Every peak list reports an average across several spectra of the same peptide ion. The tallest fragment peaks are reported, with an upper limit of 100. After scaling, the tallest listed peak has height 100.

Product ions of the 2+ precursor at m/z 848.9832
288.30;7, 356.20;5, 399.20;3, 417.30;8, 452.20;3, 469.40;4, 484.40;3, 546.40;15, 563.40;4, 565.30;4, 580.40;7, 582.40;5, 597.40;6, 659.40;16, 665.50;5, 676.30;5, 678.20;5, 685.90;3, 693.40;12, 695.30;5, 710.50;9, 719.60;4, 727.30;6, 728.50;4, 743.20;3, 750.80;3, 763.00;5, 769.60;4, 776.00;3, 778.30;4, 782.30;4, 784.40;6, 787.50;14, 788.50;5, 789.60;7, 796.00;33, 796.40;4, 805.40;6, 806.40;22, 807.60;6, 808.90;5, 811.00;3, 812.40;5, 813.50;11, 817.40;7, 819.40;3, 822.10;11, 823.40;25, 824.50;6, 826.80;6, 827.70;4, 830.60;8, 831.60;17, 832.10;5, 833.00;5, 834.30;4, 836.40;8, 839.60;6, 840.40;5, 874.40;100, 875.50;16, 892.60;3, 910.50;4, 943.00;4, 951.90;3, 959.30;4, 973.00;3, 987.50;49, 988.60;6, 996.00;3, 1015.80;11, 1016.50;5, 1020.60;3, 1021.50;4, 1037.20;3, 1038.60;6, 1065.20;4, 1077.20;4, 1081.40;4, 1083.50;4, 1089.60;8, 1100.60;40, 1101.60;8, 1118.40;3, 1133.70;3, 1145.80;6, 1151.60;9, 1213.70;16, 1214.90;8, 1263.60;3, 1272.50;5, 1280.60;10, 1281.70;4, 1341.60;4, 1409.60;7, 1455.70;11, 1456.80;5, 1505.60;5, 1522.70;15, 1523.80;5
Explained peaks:
mz,ion
288.30,y2
417.30,y3
546.40,y4
659.40,y5
787.50,y6
874.40,y7
987.50,y8
1100.60,y9
1213.70,y10
1341.60,y11
1455.70,y12
356.20,b3
484.40,b4
597.40,b5
710.50,b6
823.40,b7
910.50,b8
1038.60,b9
1151.60,b10
1280.60,b11
1409.60,b12
1522.70,b13
399.20,y3-H2O
580.40,b5-NH3
693.40,b6-NH3
805.40,b7-H2O
806.40,b7-NH3
892.60,b8-H2O
1020.60,b9-H2O
1021.50,b9-NH3
1133.70,b10-H2O
1263.60,b11-NH3
788.50,y6 isotope
807.60,b7-NH3 isotope
824.50,b7 isotope
875.50,y7 isotope
988.60,y8 isotope
1101.60,y9 isotope
1281.70,b11 isotope
1456.80,y12 isotope
1523.80,b13 isotope
Top candidate: LQNQLLISQLEEIR - 0.99
Calculated mass: 1695.9519 Da
Matched intensity: 61%
Bond coverage: 12 of 13
Protein: Ribosomal protein arginine N-methyltransferase rmt3 (rmt3, O13648)
Order not fixed by the main ion series: L1-Q2

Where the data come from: The origin of the sample is Schizosaccharomyces pombe. Spectra were acquired by CID fragmentation. Fragment tolerance: 0.5 m/z.